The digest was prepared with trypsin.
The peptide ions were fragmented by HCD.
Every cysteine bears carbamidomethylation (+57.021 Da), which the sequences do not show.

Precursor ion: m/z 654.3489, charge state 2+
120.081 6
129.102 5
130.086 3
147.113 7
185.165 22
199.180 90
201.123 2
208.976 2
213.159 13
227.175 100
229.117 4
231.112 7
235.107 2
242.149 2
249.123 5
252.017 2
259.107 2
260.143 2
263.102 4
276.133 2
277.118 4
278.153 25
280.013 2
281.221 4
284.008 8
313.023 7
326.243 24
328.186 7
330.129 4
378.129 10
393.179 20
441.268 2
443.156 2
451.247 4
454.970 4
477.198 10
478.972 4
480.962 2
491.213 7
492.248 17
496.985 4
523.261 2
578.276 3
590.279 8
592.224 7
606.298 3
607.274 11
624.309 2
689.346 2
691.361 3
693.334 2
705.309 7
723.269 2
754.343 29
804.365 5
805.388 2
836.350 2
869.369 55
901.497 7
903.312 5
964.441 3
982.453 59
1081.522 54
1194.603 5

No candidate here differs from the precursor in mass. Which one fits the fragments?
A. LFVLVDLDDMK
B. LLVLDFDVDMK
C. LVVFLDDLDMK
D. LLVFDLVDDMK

B, namely LLVLDFDVDMK.

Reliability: almost certain, 99%
Fragment assignments: [(147.113, "y(1)"), (278.153, "y(2)"), (393.179, "y(3)"), (492.248, "y(4)"), (607.274, "y(5)"), (754.343, "y(6)"), (869.369, "y(7)"), (982.453, "y(8)"), (1081.522, "y(9)"), (1194.603, "y(10)"), (227.175, "b(2)"), (326.243, "b(3)"), (129.102, "y(1)-H2O"), (130.086, "y(1)-NH3"), (260.143, "y(2)-H2O"), (964.441, "y(8)-H2O"), (199.180, "a(2)"), (185.165, "internal LV-CO"), (201.123, "internal LD-CO"), (213.159, "internal LV"), (229.117, "internal LD"), (235.107, "internal DF-CO"), (263.102, "internal DF"), (328.186, "internal VLD"), (330.129, "internal DVD"), (378.129, "internal DFD"), (441.268, "internal LVLD"), (477.198, "internal DFDV"), (491.213, "internal LDFD"), (120.081, "imm F")]